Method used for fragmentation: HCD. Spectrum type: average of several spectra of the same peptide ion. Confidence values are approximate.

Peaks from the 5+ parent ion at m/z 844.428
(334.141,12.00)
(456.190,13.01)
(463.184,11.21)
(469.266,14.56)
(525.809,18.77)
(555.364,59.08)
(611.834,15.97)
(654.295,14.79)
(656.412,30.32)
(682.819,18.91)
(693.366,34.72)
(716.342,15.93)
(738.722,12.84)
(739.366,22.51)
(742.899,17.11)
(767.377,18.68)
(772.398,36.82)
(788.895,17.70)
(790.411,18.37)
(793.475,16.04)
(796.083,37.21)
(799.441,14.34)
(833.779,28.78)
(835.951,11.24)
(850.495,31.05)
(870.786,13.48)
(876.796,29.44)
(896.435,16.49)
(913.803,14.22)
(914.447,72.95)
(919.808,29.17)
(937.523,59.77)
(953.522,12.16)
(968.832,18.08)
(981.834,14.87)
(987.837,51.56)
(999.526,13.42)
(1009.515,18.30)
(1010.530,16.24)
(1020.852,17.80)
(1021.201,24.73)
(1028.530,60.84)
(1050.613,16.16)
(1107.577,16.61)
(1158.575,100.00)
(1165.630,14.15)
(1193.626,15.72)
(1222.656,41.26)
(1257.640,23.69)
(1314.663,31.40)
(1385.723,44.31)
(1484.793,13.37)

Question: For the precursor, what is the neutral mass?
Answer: It comes to 4217.104 Da, via (m/z − 1.00728) × 5.

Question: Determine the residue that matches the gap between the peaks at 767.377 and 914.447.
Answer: Spacing 147.070 -> phenylalanine (F), residue mass 147.068.

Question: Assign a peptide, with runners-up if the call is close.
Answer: LPTPWGDFLMVGFEELATGHDHVALVYGDISGHTPVLAR
Assignment confidence: 99%

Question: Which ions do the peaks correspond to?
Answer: 334.141 [internal-GFE], 456.190 [internal-PWGD], 463.184 [internal-GFEE], 469.266 [y9++], 525.809 [y10++], 555.364 [y5], 611.834 [y12++], 654.295 [internal-PTPWGD], 656.412 [y6], 693.366 [y13++], 716.342 [internal-PWGDFL], 738.722 [y21+++], 742.899 [y14++], 767.377 [b7], 772.398 [y22+++], 793.475 [y7], 796.083 [y23+++], 799.441 [y15++], 833.779 [y24+++], 850.495 [y8], 876.796 [y25+++], 896.435 [b8-H2O], 914.447 [b8], 919.808 [y26+++], 937.523 [y9], 968.832 [y27+++], 987.837 [y28+++], 1009.515 [b9-H2O], 1010.530 [y19++], 1020.852 [y29+++], 1021.201 [y29+++ isotope], 1050.613 [y10], 1107.577 [y21++], 1158.575 [b10], 1165.630 [y11], 1193.626 [y23++], 1222.656 [y12], 1257.640 [b11], 1314.663 [b12], 1385.723 [y13], 1484.793 [y14]